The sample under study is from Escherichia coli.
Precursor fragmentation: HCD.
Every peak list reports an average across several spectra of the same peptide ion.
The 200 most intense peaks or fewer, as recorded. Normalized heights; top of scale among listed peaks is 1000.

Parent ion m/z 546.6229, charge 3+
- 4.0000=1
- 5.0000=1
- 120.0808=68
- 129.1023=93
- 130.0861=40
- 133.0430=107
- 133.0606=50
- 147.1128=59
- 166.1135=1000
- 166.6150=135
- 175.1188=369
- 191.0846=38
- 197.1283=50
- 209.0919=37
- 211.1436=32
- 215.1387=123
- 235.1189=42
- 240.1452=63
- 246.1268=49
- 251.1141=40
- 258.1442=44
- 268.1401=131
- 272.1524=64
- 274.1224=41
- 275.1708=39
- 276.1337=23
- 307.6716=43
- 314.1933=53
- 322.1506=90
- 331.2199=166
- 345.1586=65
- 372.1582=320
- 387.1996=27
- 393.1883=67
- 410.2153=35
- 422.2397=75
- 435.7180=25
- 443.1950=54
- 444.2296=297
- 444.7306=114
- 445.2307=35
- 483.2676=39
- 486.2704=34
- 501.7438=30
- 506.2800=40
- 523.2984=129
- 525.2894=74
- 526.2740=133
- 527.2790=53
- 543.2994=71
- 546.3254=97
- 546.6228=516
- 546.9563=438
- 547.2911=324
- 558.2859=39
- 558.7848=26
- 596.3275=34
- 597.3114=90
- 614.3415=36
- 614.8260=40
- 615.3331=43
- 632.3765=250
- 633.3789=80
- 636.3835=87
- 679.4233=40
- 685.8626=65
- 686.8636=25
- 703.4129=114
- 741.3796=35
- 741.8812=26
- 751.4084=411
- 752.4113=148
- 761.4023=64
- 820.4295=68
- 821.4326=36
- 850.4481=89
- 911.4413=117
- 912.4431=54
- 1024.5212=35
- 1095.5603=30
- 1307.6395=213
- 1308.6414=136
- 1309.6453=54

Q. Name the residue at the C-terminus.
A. The residue is arginine (R).

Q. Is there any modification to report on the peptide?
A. Yes. What should be reported: cyclisation to pyroglutamate on Q1 and carbamidomethylation on C8.

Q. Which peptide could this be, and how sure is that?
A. Q[-17.0265]RAALIDC[+57.0215]LAPDRR
Est. probability: 99%

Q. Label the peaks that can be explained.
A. 133.04 [immonium C(cam)] | 166.11 [y2²⁺] | 166.62 [y2²⁺ isotope] | 175.12 [y1] | 240.15 [a2] | 246.13 [int(C[+57.0215]L-CO)] | 251.11 [b2-NH3] | 268.14 [b2] | 272.15 [y4²⁺] | 274.12 [int(C[+57.0215]L)] | 307.67 [y5²⁺] | 314.19 [y2-NH3] | 322.15 [b3-NH3] | 331.22 [y2] | 345.16 [int(C[+57.0215]LA)] | 393.19 [b4-NH3] | 410.22 [b4] | 435.72 [y7-NH3²⁺] | 444.23 [y7²⁺] | 444.73 [y7²⁺ isotope] | 445.23 [y7²⁺ 2nd isotope] | 501.74 [y8²⁺] | 523.30 [b5] | 525.29 [y4-H2O] | 526.27 [y4-NH3] | 527.28 [y4-NH3 isotope] | 543.30 [y4] | 546.62 [precursor³⁺] | 546.96 [precursor³⁺ isotope] | 547.29 [precursor³⁺ 2nd isotope] | 558.29 [y9²⁺] | 558.78 [y9²⁺ isotope] | 596.33 [y5-H2O] | 597.31 [y5-NH3] | 614.34 [y5] | 614.83 [y10²⁺] | 615.33 [y10²⁺ isotope] | 636.38 [b6] | 685.86 [y12²⁺] | 751.41 [b7] | 752.41 [b7 isotope] | 911.44 [b8] | 912.44 [b8 isotope] | 1024.52 [b9] | 1095.56 [b10] | 1307.64 [b12] | 1308.64 [b12 isotope] | 1309.65 [b12 2nd isotope]

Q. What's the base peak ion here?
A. At m/z 166.1135: y2²⁺, corresponding to the last 2 residues (RR), charge 2+.

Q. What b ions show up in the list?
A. b2, b4, b5, b6, b7, b8, b9, b10 and b12.